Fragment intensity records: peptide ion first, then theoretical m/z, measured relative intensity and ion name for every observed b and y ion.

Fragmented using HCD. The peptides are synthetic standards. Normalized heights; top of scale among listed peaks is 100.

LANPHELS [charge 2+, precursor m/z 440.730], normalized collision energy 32
[106.05, 17] <y1>
[110.07, 24] <H immonium>
[185.13, 69] <b2>
[219.13, 6] <y2>
[299.17, 8] <b3>
[331.67, 5] <b6++>
[348.18, 3] <y3>
[485.24, 100] <y4>
[533.28, 5] <b5>
[582.29, 77] <y5>
[662.33, 34] <b6>
[696.33, 17] <y6>
[767.37, 34] <y7>

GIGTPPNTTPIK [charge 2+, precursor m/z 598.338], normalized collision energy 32
[147.11, 7] <y1>
[171.11, 27] <b2>
[228.13, 14] <b3>
[260.20, 1] <y2>
[329.18, 17] <b4>
[357.25, 13] <y3>
[385.72, 5] <y7++>
[434.25, 73] <y8++>
[458.30, 3] <y4>
[484.77, 1] <y9++>
[559.34, 2] <y5>
[673.39, 3] <y6>
[770.44, 21] <y7>
[867.49, 100] <y8>
[968.54, 2] <y9>
[1025.56, 18] <y10>

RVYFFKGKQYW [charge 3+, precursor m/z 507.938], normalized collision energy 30
[205.10, 92] <y1>
[256.18, 8] <b2>
[368.16, 26] <y2>
[405.22, 15] <y6++>
[419.24, 42] <b3>
[449.75, 5] <b7++>
[478.75, 6] <y7++>
[513.80, 30] <b8++>
[552.29, 2] <y8++>
[566.31, 88] <b4>
[577.83, 45] <b9++>
[624.31, 5] <y4>
[659.36, 100] <b10++>
[681.34, 49] <y5>
[713.38, 64] <b5>
[809.43, 25] <y6>
[841.47, 7] <b6>
[898.49, 4] <b7>
[956.50, 5] <y7>
[1026.59, 6] <b8>

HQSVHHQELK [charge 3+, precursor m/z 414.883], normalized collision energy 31
[147.11, 59] <y1>
[260.20, 42] <y2>
[266.12, 44] <b2>
[295.15, 8] <b5++>
[327.68, 46] <y5++>
[353.16, 5] <b3>
[363.68, 16] <b6++>
[389.24, 4] <y3>
[396.21, 20] <y6++>
[427.70, 50] <b7++>
[452.23, 39] <b4>
[489.26, 9] <y8++>
[492.23, 100] <b8++>
[517.30, 15] <y4>
[548.77, 14] <b9++>
[553.29, 6] <y9++>
[589.28, 47] <b5>
[654.36, 31] <y5>
[726.34, 9] <b6>
[791.42, 8] <y6>

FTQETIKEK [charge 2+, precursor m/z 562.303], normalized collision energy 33
[147.11, 40] <y1>
[249.12, 40] <b2>
[276.16, 34] <y2>
[309.69, 4] <y5++>
[377.18, 6] <b3>
[404.25, 80] <y3>
[438.25, 14] <y7++>
[488.77, 48] <y8++>
[506.22, 6] <b4>
[517.33, 32] <y4>
[607.27, 5] <b5>
[618.38, 65] <y5>
[747.42, 100] <y6>
[848.45, 3] <b7>
[875.48, 72] <y7>
[976.53, 43] <y8>

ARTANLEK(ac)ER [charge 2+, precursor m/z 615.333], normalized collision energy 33
[175.12, 100] <y1>
[228.15, 22] <b2>
[304.16, 10] <y2>
[329.19, 6] <b3>
[474.27, 52] <y3>
[514.27, 11] <b5>
[603.31, 35] <y4>
[627.36, 19] <b6>
[716.39, 27] <y5>
[756.40, 62] <b7>
[830.44, 37] <y6>
[901.47, 25] <y7>
[926.51, 20] <b8>
[1002.52, 64] <y8>
[1055.55, 52] <b9>

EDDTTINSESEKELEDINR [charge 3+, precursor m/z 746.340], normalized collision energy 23
[245.08, 7] <b2>
[289.16, 1] <y2>
[360.10, 3] <b3>
[380.20, 1] <y6++>
[402.25, 4] <y3>
[461.15, 4] <b4>
[508.77, 3] <y8++>
[517.27, 8] <y4>
[562.20, 3] <b5>
[573.29, 2] <y9++>
[616.81, 9] <y10++>
[646.32, 15] <y5>
[675.28, 3] <b6>
[681.33, 6] <y11++>
[724.85, 22] <y12++>
[739.81, 2] <b13++>
[759.40, 6] <y6>
[781.87, 100] <y13++>
[838.41, 54] <y14++>
[888.44, 3] <y7>
[888.93, 47] <y15++>
[939.46, 12] <y16++>
[996.97, 20] <y17++>
[1054.48, 3] <y18++>